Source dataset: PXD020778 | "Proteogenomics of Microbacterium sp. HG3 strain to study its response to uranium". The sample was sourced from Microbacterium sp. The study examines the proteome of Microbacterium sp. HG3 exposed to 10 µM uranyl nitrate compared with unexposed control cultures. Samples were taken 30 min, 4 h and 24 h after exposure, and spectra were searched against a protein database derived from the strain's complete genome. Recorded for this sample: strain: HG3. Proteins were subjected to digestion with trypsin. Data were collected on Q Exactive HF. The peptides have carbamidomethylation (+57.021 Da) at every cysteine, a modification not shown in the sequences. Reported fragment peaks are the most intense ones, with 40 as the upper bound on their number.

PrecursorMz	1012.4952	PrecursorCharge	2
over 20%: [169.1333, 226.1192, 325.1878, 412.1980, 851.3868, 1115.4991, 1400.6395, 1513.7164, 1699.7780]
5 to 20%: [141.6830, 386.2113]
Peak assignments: a2 169.1333 | internal PQ 226.1192 | b3 325.1878 | internal PQW 412.1980 | y7 851.3868 | y9 1115.4991 | y12 1400.6395 | y13 1513.7164 | y14 1699.7780
Interpretation: VPQWLGDIYTGNEFEQK - probable, 90%
PTMs: none; Theoretical neutral mass: 2022.9687 Da; Mass error: +3.5 ppm; Bonds covered: 5 of 16; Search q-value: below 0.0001; Precursor neutral mass: 2022.976 Da; Residues whose order the peaks leave open: V1-Q3, G6-I8, Y9-T10, G11-K17